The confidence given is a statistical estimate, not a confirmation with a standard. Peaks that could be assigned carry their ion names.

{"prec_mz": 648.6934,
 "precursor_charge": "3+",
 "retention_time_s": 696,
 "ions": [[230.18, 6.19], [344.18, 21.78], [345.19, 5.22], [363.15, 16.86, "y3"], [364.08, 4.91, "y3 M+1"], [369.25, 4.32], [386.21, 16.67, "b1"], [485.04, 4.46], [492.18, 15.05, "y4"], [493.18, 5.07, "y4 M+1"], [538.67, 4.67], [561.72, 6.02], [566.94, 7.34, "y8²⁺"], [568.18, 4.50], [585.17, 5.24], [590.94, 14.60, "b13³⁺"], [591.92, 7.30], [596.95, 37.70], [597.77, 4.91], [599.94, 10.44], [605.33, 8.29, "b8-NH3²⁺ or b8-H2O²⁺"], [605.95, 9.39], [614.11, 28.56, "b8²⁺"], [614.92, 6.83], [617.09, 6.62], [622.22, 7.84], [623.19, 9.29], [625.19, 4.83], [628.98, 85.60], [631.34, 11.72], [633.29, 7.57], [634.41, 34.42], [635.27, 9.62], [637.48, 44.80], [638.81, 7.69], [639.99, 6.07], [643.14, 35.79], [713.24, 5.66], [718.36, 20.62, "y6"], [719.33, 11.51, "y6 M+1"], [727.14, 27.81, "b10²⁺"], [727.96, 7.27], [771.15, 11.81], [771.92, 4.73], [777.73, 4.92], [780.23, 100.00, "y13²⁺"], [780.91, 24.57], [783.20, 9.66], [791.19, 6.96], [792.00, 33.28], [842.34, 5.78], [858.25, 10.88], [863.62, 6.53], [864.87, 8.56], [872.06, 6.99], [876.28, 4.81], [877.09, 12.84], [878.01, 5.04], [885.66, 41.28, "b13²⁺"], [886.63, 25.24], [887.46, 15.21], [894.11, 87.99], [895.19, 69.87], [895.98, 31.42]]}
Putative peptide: (+229.16)-RPGGSQGK(+229.16)PEETSR
Match confidence: firm, 99%
PTMs: a TMT 6/10/11-plex tag on the N-terminus and a TMT 6/10/11-plex tag on K8; Theoretical neutral mass: 1943.0590 Da; Share of listed intensity explained: 28%; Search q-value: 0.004; Protein: Transmembrane protein 143 (Tmem143, Q8VD26); Protein positions: 376-389; Species: Mus musculus; Order not shown by the fragments: P2-Q6, G7-K8, P9-E10, T12-S13

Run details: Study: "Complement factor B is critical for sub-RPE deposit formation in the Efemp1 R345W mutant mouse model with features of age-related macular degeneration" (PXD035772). The material is from Mus musculus. Protease used: trypsin. Instrument: Orbitrap Fusion Lumos; fragmentation: CID. Low-resolution MS/MS; allow 0.5 m/z on fragment masses.